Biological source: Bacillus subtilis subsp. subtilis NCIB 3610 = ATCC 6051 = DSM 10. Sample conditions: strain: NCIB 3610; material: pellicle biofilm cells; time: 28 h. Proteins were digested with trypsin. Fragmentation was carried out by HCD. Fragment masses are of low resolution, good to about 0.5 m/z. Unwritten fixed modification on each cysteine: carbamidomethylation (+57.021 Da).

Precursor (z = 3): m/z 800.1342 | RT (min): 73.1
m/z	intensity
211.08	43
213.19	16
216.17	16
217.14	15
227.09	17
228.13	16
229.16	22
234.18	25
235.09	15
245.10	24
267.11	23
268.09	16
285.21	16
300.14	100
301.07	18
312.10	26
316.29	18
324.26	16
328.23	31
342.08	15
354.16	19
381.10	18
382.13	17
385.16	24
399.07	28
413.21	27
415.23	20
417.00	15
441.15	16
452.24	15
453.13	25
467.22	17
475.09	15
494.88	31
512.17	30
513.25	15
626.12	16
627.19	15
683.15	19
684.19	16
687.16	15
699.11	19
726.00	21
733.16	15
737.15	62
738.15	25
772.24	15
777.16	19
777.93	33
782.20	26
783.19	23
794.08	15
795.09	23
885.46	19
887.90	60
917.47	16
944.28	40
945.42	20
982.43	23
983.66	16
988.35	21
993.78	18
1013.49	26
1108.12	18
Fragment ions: 982.43 = y9 | 737.15 = y13++ | 887.90 = y15++ | 944.28 = y16++ | 993.78 = y17++ | 300.14 = b3 | 413.21 = b4 | 512.17 = b5 | 777.93 = b14-H2O++
Putative IDs:
* LADLVLWDPVFFGVKPELVLK (confidence 90%)
Calculated mass: 2397.3712 Da; Error: +4.0 ppm; Explained intensity: 27%; Backbone bonds with an ion: 6 of 20; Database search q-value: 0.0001; Precursor neutral mass: 2397.381 Da; Order not fixed by the main ion series: L1-D3, W7-D8, P9-F12, G13-K21